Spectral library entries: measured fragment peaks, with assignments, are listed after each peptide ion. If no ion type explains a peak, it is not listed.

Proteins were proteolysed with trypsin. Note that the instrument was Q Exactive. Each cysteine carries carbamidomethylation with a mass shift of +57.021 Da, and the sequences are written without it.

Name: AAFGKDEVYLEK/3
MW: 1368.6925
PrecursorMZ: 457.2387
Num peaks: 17
102.056 16 E immonium
115.087 81 a_2
120.081 96 F immonium
129.103 100 y_1-18
130.087 25 y_1-17
136.076 45 Y immonium
143.082 43 b_2
147.114 53 y_1
258.147 19 y_2-18
276.156 20 y_2
389.242 14 y_3
512.273 13 y_8^2+
540.786 33 y_9^2+
552.309 20 y_4
614.322 44 y_10^2+
649.834 13 y_11^2+
895.445 33 y_7
Estimated confidence: 99%

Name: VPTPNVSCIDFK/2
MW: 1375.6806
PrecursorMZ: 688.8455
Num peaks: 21
120.082 13 F immonium
129.103 29 y_1-18
130.087 11 y_1-17
147.113 31 y_1
169.134 31 a_2
197.130 48 b_2
294.183 53 y_2
298.178 25 b_3
311.173 11 int PNV
409.210 6 y_3
540.267 93 y_9^2+
581.787 25 y_10-18^2+
590.789 11 y_10^2+
639.314 20 y_11^2+
680.344 21 parent-17^2+
769.356 39 y_6
868.420 11 y_7
982.460 18 y_8
1079.527 100 y_9
1083.502 15 b_10
1180.573 26 y_10
Estimated confidence: 99%

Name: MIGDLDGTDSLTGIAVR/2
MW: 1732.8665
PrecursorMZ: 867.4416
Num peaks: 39
171.113 1 int IG
173.056 1 int GD
175.119 14 y_1
201.123 3 int SL
217.137 100 a_2
229.119 6 int DL
245.132 33 b_2
274.187 6 y_2
286.141 23 int IGD
302.153 8 b_3
345.225 29 y_3
389.184 1 a_4
399.173 2 b_4-18
399.226 4 int IGDL
401.167 10 int GDLD
417.181 32 b_4
458.311 4 y_4
502.272 7 a_5
515.331 17 y_5
530.267 2 b_5
616.379 26 y_6
627.285 1 b_6-18
645.295 5 b_6
659.358 1 y_13^2+
729.462 11 y_7
736.378 3 y_15-18^2+
792.913 1 y_16-18^2+
816.495 33 y_8
858.436 3 parent-18^2+
931.523 33 y_9
1032.572 14 y_10
1089.593 67 y_11
1186.609 8 y_12-18
1204.620 77 y_12
1317.703 26 y_13
1432.733 9 y_14
1471.749 7 y_15-18
1472.727 3 y_15-17
1489.754 60 y_15
Estimated confidence: 99%